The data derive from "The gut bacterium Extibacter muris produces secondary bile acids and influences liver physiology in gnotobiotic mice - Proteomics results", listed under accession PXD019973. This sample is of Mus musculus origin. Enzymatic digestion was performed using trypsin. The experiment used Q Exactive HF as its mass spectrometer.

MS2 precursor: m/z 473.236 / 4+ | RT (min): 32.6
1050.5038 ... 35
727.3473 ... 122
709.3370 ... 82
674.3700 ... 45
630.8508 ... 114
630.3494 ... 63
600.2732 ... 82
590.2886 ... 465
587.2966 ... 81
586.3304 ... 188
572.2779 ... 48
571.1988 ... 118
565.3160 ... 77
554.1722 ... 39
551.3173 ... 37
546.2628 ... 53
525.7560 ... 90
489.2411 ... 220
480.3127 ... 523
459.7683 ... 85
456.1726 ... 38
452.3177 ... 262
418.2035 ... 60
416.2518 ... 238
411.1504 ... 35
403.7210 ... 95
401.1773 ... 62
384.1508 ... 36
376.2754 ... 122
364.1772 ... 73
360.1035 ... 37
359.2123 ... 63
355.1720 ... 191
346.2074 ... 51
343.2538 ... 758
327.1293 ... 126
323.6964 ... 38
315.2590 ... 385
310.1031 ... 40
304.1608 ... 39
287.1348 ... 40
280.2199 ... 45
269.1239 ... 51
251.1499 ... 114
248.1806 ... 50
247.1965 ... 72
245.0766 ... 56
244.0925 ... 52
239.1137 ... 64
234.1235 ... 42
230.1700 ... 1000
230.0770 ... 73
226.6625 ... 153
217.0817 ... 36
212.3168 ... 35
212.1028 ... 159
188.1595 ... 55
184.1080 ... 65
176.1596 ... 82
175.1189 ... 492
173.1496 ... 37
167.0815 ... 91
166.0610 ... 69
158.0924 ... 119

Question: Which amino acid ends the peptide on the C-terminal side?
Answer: Arginine, i.e. R.

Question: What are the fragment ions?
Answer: y1 +R at 175.1189 | y2 +E at 304.1608 | y3 +N at 418.2035 | y4 +A at 489.2411 | y5 +T at 590.2886 | y6 +H at 727.3473 | y6^2 at 364.1772 | y10^2 at 600.2732 | b1 +[TMT6plex]-L at 343.2538 | b2 +H at 480.3127 | b4^2 +PN at 346.2074 | b5^2 +D at 403.7210 | b7 +ED at 1050.5038 | b7^2 at 525.7560 | y1-NH3 at 158.0924 | y2-NH3 at 287.1348 | y3-NH3 at 401.1773 | y5-H2O at 572.2779 | y6-H2O at 709.3370 | y6-H2O^2 at 355.1720 | a1 at 315.2590 | a2 at 452.3177 | internal-PN-CO at 184.1080 | internal-PN at 212.1028 | internal-DE-CO at 217.0817 | internal-ND at 230.0770 | internal-HT at 239.1137 | internal-NE at 244.0925 | internal-DE at 245.0766 | internal-IH at 251.1499 | internal-PND at 327.1293 | internal-DED at 360.1035 | internal-PNDE at 456.1726 | internal-PNDED at 571.1988 | tag ion at 230.1700

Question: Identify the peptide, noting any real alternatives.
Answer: [TMT6plex]-LHPNDEDIHTANER
Confidence: high, 99%
Runners-up: none found

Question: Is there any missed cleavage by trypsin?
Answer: Missed cleavages: none.

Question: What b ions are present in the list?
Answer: b1, b2, b4, b5 and b7.

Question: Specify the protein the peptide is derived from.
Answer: Argininosuccinate lyase (Asl, Q91YI0), residues 81 to 94.

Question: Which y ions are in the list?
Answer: y1, y2, y3, y4, y5, y6 and y10.